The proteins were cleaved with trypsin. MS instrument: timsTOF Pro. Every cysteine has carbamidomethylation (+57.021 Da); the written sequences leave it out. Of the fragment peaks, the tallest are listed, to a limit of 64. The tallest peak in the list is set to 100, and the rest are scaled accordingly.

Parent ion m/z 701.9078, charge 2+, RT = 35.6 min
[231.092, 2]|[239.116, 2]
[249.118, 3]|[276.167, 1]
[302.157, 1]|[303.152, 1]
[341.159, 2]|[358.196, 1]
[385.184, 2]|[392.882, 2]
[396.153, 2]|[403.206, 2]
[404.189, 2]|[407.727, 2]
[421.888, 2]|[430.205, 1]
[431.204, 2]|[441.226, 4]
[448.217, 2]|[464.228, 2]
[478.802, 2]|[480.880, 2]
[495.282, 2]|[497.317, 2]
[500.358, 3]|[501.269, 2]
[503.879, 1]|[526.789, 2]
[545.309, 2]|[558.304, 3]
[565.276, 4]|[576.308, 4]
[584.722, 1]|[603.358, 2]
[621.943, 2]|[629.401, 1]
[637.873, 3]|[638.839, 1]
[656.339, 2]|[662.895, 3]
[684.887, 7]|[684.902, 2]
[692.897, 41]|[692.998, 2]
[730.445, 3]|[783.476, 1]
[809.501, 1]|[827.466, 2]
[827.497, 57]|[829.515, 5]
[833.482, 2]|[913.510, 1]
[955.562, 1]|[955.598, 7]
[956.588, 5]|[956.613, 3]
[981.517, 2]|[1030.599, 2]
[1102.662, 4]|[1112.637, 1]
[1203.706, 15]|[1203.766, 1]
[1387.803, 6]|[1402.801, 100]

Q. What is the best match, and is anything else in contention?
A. {"QATFKPTELLVR": "99%"}

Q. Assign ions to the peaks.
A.
500.36 → y4
629.40 → y5
730.45 → y6
827.50 → y7
955.60 → y8
1102.66 → y9
1203.71 → y10
637.87 → y11^2
448.22 → b4
576.31 → b5
809.50 → y7-18
430.21 → b4-18
558.30 → b5-18
656.34 → b6-17
692.90 → parent-18^2
1402.80 → parent

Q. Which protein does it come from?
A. Uncharacterized protein (CCNA_03941, A0A0H3IZC6), residues 79 to 90.

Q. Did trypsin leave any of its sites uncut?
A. No missed sites.

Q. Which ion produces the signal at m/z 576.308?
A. That's b5 at m/z 576.308, in other words the first 5 residues (QATFK), charge 1+.